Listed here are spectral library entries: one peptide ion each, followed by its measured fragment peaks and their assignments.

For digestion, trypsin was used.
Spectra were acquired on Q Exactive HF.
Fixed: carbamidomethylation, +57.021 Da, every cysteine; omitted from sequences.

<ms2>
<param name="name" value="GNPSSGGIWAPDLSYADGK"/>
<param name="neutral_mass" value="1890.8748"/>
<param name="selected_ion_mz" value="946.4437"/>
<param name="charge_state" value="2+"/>
<mzs>136.075 147.113 157.097 159.091 167.082 172.071 175.118 185.092 187.144 201.123 204.134 213.086 215.139 228.134 240.133 249.159 254.114 311.134 319.160 326.171 386.166 390.199 413.201 471.256 499.253 540.207 553.263 557.233 640.291 647.308 670.314 753.373 756.366 762.326 833.367 965.455 1019.468 1036.493 1204.591 1222.568</mzs>
<intensities>34.0 18.8 13.5 15.0 12.8 9.7 15.6 11.9 16.8 9.5 23.0 12.7 12.4 10.4 8.8 11.1 17.2 9.9 17.5 10.9 10.4 23.8 9.2 22.4 16.0 11.7 22.5 9.2 25.7 9.5 9.6 22.0 12.1 22.8 7.9 100.0 9.7 34.4 9.1 33.3</intensities>
<ann>"imm(Y)" "y1" "int PS-CO" "imm(W)" "int PS-H2O" "b2" "" "int PS" "" "int LS" "y2" "int PD" "" "int GGI" "" "" "" "" "y3" "int PDL" "int NPSS" "y4" "int PDLS" "" "int PSSGGI" "b7-NH3" "y5" "b7" "y6" "" "b8" "y7" "" "" "" "y9" "y10-NH3" "y10" "" "y11"</ann>
</ms2>
Match probability: 0.99

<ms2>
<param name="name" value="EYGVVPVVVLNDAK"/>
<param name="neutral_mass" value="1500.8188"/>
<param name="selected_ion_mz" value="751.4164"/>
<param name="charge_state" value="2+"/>
<mzs>110.071 120.081 129.102 136.075 147.112 155.082 169.133 171.149 185.164 187.071 197.129 199.179 213.159 218.149 229.117 247.105 265.118 275.103 293.114 296.198 304.129 312.227 320.161 332.125 350.132 367.271 395.263 403.198 421.206 431.193 447.219 449.201 560.303 649.351 659.370 671.369 758.437 954.559 1053.636 1091.543</mzs>
<intensities>12.4 37.9 81.3 48.7 26.4 9.4 36.3 9.9 33.3 9.2 47.2 15.0 75.0 13.1 9.6 13.3 48.0 50.7 28.0 53.7 11.0 10.4 12.1 12.7 43.3 10.9 35.5 50.6 25.6 14.6 15.4 30.4 33.3 11.3 35.6 43.1 13.3 100.0 12.2 15.6</intensities>
<ann>"" "" "y1-H2O" "imm(Y)" "y1" "" "int VP-CO" "" "int VL-CO" "int DA" "int VP" "" "int VL" "y2" "" "" "a2" "b2-H2O" "b2" "int VVP" "" "int VVL" "int YGV" "b3-H2O" "b3" "" "int VVPV" "" "a4" "b4-H2O" "y4" "b4" "y5" "" "y6" "" "y7" "y9" "y10" ""</ann>
</ms2>
Match probability: 0.99

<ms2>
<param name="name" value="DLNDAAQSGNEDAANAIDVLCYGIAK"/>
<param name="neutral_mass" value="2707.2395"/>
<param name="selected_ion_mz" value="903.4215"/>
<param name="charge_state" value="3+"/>
<mzs>186.087 201.123 218.150 226.118 229.118 230.077 242.150 258.144 299.172 301.114 343.160 373.208 381.122 388.256 448.219 458.185 474.256 494.202 529.224 551.320 600.260 656.373 660.319 711.352 773.426 824.434 830.320 923.510 927.528 995.419 1023.496 1038.527 1074.599 1109.509 1138.522 1145.637 1151.611 1216.667 1251.607 1421.714</mzs>
<intensities>30.5 63.0 38.1 21.6 36.4 17.3 22.8 34.1 28.4 21.5 18.4 47.4 24.4 36.5 28.3 23.5 34.7 18.7 28.4 35.0 24.4 30.3 43.9 58.3 21.4 59.1 17.5 26.1 17.1 16.8 28.5 100.0 20.4 19.5 52.2 17.9 42.8 18.4 83.3 49.6</intensities>
<ann>"int AN" "a2" "y2" "" "b2" "int ND" "int GIA" "" "int NAI" "int NDA" "b3" "" "int CYG" "y4" "" "b4" "" "" "b5" "y5" "b6" "" "" "y6" "" "y7" "" "y8" "" "" "" "y9" "" "" "" "" "y10" "" "" ""</ann>
</ms2>
Match probability: 0.99

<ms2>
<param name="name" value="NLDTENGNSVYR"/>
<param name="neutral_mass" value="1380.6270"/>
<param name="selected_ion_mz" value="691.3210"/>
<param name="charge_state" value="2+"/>
<mzs>110.072 120.081 129.102 136.075 147.113 155.117 175.119 183.113 200.139 209.102 211.108 217.082 228.134 244.165 261.154 267.109 284.123 304.161 332.196 338.182 343.160 432.220 466.251 524.283 571.260 591.805 695.347 762.319 792.362 809.390 875.411 938.430 974.523 1004.449 1039.476 1045.565 1136.503 1137.490 1141.505 1154.505</mzs>
<intensities>28.6 6.2 12.5 11.1 11.8 15.5 24.4 22.3 100.0 6.0 13.6 7.2 29.5 7.1 6.5 8.3 5.5 6.5 8.5 18.1 7.2 6.0 8.2 9.0 18.1 9.2 17.7 7.0 5.7 35.9 15.5 17.6 7.0 14.9 34.7 7.8 7.1 12.5 11.8 51.6</intensities>
<ann>"" "" "" "imm(Y)" "" "" "y1" "" "a2" "" "b2-NH3" "int DT" "b2" "" "" "" "" "" "" "y2" "b3" "" "" "y4" "" "" "y6" "" "y7-NH3" "y7" "" "y8" "" "" "y9" "" "y10-H2O" "" "" "y10"</ann>
</ms2>
Match probability: 0.99